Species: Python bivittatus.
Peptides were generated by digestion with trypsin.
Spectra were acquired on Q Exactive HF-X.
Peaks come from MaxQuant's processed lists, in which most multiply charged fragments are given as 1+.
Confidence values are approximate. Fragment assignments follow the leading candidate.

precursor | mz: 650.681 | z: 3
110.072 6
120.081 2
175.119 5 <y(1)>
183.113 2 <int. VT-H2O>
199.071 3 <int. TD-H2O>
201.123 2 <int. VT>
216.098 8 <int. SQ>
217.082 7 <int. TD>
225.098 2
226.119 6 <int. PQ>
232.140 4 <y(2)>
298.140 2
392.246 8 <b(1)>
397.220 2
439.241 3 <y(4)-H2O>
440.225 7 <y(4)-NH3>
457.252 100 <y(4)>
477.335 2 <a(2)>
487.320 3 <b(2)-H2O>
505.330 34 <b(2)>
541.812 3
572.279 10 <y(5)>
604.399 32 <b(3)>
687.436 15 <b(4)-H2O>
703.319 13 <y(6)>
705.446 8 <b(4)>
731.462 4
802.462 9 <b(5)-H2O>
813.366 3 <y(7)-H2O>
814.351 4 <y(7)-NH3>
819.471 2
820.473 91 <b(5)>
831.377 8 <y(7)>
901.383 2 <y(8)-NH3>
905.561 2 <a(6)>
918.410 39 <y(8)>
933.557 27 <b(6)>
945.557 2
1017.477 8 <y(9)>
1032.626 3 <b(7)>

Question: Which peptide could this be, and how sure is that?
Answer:
  (tmtpro)-SIVTDLVSQMDPQGR [99%]

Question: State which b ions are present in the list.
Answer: b1, b2, b3, b4, b5, b6 and b7.

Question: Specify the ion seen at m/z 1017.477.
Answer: Ion: y(9). m/z: 1017.477. Corresponds to the last 9 residues (VSQMDPQGR), charge 1+.